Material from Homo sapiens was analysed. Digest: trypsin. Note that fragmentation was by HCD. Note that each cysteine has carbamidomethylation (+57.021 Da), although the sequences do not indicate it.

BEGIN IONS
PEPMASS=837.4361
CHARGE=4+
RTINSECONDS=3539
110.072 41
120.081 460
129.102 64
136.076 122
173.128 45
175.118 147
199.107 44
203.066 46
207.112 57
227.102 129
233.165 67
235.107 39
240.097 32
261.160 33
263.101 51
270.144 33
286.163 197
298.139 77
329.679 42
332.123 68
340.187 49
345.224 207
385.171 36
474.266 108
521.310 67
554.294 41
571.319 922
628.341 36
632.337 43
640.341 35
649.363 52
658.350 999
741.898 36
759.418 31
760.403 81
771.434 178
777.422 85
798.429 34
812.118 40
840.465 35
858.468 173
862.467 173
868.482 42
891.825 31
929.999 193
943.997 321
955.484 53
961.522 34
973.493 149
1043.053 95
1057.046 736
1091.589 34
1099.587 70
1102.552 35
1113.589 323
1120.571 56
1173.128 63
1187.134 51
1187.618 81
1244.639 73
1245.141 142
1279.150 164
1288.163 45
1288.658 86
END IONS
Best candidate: AYELLRGYVNFRLQYPELFDSLSPEAVR at M+1 (confidence 90%)
PTMs: none; Elemental formula: C155H233N39O44; Calculated mass: 3344.7194 Da; Bonds covered: 15 of 27; Source protein: Retinaldehyde-binding protein 1 (RLBP1, P12271); Position in protein: 110-137; Species: Homo sapiens; Stretches of unproven order: A1-Y2, E3-R12, P16-E17, A26-V27
Assignments: imm(F) 120.081, imm(Y) 136.076, y1 175.118, internal PE-CO 199.107, internal DS 203.066, a2 207.112, internal PE 227.102, internal LF-CO 233.165, b2 235.107, internal LF 261.160, internal FD 263.101, y5++ 286.163, internal PEA 298.139, y6++ 329.679, internal PEL 340.187, y3 345.224, internal SPEA 385.171, y4 474.266, y5-NH3 554.294, y5 571.319, y6-H2O 640.341, y6 658.350, b12++ 741.898, y7 771.434, b13++ 798.429, y8 858.468, b14++ 862.467, b15++ 943.997, y9-H2O 955.484, y9 973.493, b17++ 1057.046, y10-H2O 1102.552, b18++ 1113.589, y10 1120.571, b20++ 1244.639, b20++ M+1 1245.141, b21-H2O++ 1279.150